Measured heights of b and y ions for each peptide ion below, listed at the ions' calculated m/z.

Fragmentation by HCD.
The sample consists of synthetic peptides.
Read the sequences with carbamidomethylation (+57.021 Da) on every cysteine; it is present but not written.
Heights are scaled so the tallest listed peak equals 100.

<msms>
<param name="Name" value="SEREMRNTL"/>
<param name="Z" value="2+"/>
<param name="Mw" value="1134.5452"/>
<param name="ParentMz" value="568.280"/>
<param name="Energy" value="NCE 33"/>
<peak_mz>132.102 217.082 233.150 373.183 395.187 452.209 460.243 502.226 502.733 503.294 524.764 633.266 634.334 763.377 789.367</peak_mz>
<intensity>13 32 25 28 77 46 100 34 36 9 10 13 54 60 12</intensity>
<label>"y1" "b2" "y2" "b3" "b6(2+)" "b7(2+)" "y7(2+)" "b4" "b8(2+)" "y4" "y8(2+)" "b5" "y5" "y6" "b6"</label>
</msms>

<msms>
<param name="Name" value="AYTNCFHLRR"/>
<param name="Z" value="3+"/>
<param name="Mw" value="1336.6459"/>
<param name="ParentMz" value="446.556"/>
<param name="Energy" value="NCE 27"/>
<peak_mz>175.119 235.108 364.719 444.735 501.756 552.280 633.812</peak_mz>
<intensity>5 8 1 4 14 100 17</intensity>
<label>"y1" "b2" "y5(2+)" "y6(2+)" "y7(2+)" "y8(2+)" "y9(2+)"</label>
</msms>

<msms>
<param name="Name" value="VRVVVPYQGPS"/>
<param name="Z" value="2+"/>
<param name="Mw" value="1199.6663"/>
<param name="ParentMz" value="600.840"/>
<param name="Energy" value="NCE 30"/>
<peak_mz>106.050 203.103 260.124 325.721 355.245 388.183 454.314 499.793 551.246 553.382 648.299 747.367 813.498 941.557 998.578</peak_mz>
<intensity>5 86 46 10 3 11 12 6 2 100 35 4 29 56 42</intensity>
<label>"y1" "y2" "y3" "b6(2+)" "b3" "y4" "b4" "b9(2+)" "y5" "b5" "y6" "y7" "b7" "b8" "b9"</label>
</msms>

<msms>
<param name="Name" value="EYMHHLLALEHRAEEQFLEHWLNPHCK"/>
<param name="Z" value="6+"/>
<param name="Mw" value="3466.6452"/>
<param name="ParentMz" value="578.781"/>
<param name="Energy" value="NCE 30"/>
<peak_mz>147.113 271.131 293.113 307.143 364.512 444.202 462.723 477.734 541.255 546.264 610.785 619.305 620.633 655.298 663.320 667.327 698.271 740.861 744.357 768.382 787.371 825.066 848.745 886.440 930.446 954.461 994.476 995.477</peak_mz>
<intensity>26 74 6 70 19 49 4 23 100 53 28 26 40 34 26 38 6 26 25 47 45 13 17 8 11 40 11 6</intensity>
<label>"y1" "y4(2+)" "b2" "y2" "y8(3+)" "y3" "b7(2+)" "y7(2+)" "y4" "y8(2+)" "y9(2+)" "b10(2+)" "b15(3+)" "y5" "b16(3+)" "y10(2+)" "b5" "y11(2+)" "y17(3+)" "y6" "y18(3+)" "y19(3+)" "y20(3+)" "y21(3+)" "b15(2+)" "y7" "b16(2+)" "b8"</label>
</msms>

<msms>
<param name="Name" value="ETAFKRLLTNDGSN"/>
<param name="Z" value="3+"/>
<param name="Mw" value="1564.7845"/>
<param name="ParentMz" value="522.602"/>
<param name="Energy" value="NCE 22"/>
<peak_mz>133.061 220.093 231.098 277.114 302.135 587.833 645.346 668.354 673.857 717.373 718.878</peak_mz>
<intensity>100 14 3 2 2 4 11 3 22 87 6</intensity>
<label>"y1" "y2" "b2" "y3" "b3" "b10(2+)" "b11(2+)" "y12(2+)" "b12(2+)" "b13(2+)" "y13(2+)"</label>
</msms>

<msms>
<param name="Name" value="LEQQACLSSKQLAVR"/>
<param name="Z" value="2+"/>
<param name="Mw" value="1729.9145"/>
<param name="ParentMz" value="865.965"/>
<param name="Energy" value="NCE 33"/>
<peak_mz>175.119 243.134 274.187 345.224 371.193 458.309 499.251 570.288 581.324 586.367 616.843 680.872 714.462 730.319 744.901 801.494 809.422 843.403 888.526 1001.610 1145.562 1161.641 1232.678 1360.737 1488.795</peak_mz>
<intensity>27 27 9 21 30 21 14 16 9 30 17 18 18 4 32 37 17 3 100 60 2 92 92 35 4</intensity>
<label>"y1" "b2" "y2" "y3" "b3" "y4" "b4" "b5" "y10(2+)" "y5" "y11(2+)" "y12(2+)" "y6" "b6" "y13(2+)" "y7" "y14(2+)" "b7" "y8" "y9" "b10" "y10" "y11" "y12" "y13"</label>
</msms>

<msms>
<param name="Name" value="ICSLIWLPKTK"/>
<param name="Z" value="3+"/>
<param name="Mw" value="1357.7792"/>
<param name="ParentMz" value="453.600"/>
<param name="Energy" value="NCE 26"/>
<peak_mz>147.113 237.158 248.160 274.122 293.700 361.154 376.255 386.739 443.281 473.308 474.238 499.823 543.340 586.392 587.322 623.355 772.472 773.401 885.556 998.640</peak_mz>
<intensity>2 13 9 16 3 18 2 7 11 100 20 2 34 22 14 56 38 12 14 2</intensity>
<label>"y1" "y4(2+)" "y2" "b2" "y5(2+)" "b3" "y3" "y6(2+)" "y7(2+)" "y4" "b4" "y8(2+)" "y9(2+)" "y5" "b5" "y10(2+)" "y6" "b6" "y7" "y8"</label>
</msms>

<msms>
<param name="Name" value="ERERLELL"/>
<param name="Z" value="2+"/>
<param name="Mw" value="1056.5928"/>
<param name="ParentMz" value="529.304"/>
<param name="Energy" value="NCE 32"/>
<peak_mz>132.102 245.186 286.151 342.693 407.214 415.194 463.756 643.414 772.456</peak_mz>
<intensity>25 22 40 11 100 12 27 11 21</intensity>
<label>"y1" "y2" "b2" "b5(2+)" "b6(2+)" "b3" "b7(2+)" "y5" "y6"</label>
</msms>

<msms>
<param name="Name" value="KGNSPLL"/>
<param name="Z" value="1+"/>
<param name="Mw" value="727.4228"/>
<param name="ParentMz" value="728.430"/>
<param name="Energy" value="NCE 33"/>
<peak_mz>186.124 245.186 300.167 342.239 387.199 429.271 484.251 597.336</peak_mz>
<intensity>5 16 27 100 88 27 15 57</intensity>
<label>"b2" "y2" "b3" "y3" "b4" "y4" "b5" "b6"</label>
</msms>

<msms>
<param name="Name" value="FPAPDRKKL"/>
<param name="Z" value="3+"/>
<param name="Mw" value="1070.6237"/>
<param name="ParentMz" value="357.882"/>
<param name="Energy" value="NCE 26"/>
<peak_mz>132.102 245.128 260.197 272.700 316.166 330.214 378.740 414.259 462.785 470.772 544.393 659.420 756.473 827.510</peak_mz>
<intensity>3 4 3 4 1 1 71 53 100 1 5 4 75 14</intensity>
<label>"y1" "b2" "y2" "y4(2+)" "b3" "y5(2+)" "y6(2+)" "y7(2+)" "y8(2+)" "b8(2+)" "y4" "y5" "y6" "y7"</label>
</msms>

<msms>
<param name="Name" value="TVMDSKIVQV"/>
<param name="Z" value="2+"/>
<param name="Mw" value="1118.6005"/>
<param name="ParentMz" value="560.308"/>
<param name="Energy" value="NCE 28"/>
<peak_mz>118.086 201.123 246.145 332.164 345.213 447.191 460.250 501.768 534.223 586.392 662.318 673.424 775.402 788.451 874.470 919.492 1002.529 1018.560</peak_mz>
<intensity>8 72 10 2 2 2 3 9 2 4 4 15 11 29 14 100 7 2</intensity>
<label>"y1" "b2" "y2" "b3" "y3" "b4" "y8(2+)" "b9(2+)" "b5" "y5" "b6" "y6" "b7" "y7" "b8" "y8" "b9" "y9"</label>
</msms>

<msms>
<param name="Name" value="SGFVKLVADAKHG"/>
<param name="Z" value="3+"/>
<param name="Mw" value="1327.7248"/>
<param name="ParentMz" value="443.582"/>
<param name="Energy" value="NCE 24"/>
<peak_mz>145.061 206.619 213.098 264.132 292.129 299.651 316.692 341.193 349.185 366.226 391.198 401.745 405.727 412.230 459.258 469.775 519.309 527.257 592.843 598.294 621.354 627.354 632.377 697.363 731.445 802.482 810.447 917.509 938.542</peak_mz>
<intensity>47 74 51 18 37 49 6 8 14 8 20 3 8 28 3 58 100 61 90 87 72 2 70 18 27 4 15 11 3</intensity>
<label>"b2" "y4(2+)" "y2" "y5(2+)" "b3" "y6(2+)" "b6(2+)" "y3" "y7(2+)" "b7(2+)" "b4" "b8(2+)" "y8(2+)" "y4" "b9(2+)" "y9(2+)" "y10(2+)" "y5" "y11(2+)" "y6" "y12(2+)" "b12(2+)" "b6" "y7" "b7" "b8" "y8" "b9" "y9"</label>
</msms>

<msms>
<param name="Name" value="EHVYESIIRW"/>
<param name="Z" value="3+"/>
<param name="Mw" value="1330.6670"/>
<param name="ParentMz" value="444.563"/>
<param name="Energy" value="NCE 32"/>
<peak_mz>205.097 267.109 361.198 366.177 474.282 587.366 658.283 674.398 745.315</peak_mz>
<intensity>26 27 16 31 100 30 9 10 9</intensity>
<label>"y1" "b2" "y2" "b3" "y3" "y4" "b5" "y5" "b6"</label>
</msms>

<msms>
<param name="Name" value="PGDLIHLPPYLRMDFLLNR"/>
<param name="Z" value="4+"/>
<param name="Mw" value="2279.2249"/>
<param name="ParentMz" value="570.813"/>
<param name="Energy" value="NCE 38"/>
<peak_mz>155.081 175.119 270.108 289.162 317.171 373.713 383.193 402.246 479.927 496.277 512.278 515.330 589.329 633.336 662.398 670.861 719.387 746.420 767.914 824.456 892.985 908.466</peak_mz>
<intensity>2 13 26 3 32 1 40 2 6 23 8 1 5 24 21 12 56 2 100 9 6 5</intensity>
<label>"b2" "y1" "b3" "y2" "b6(2+)" "b7(2+)" "b4" "y3" "y11(3+)" "b5" "y12(3+)" "y4" "y9(2+)" "b6" "y5" "y10(2+)" "y11(2+)" "b7" "y12(2+)" "y13(2+)" "y14(2+)" "y7"</label>
</msms>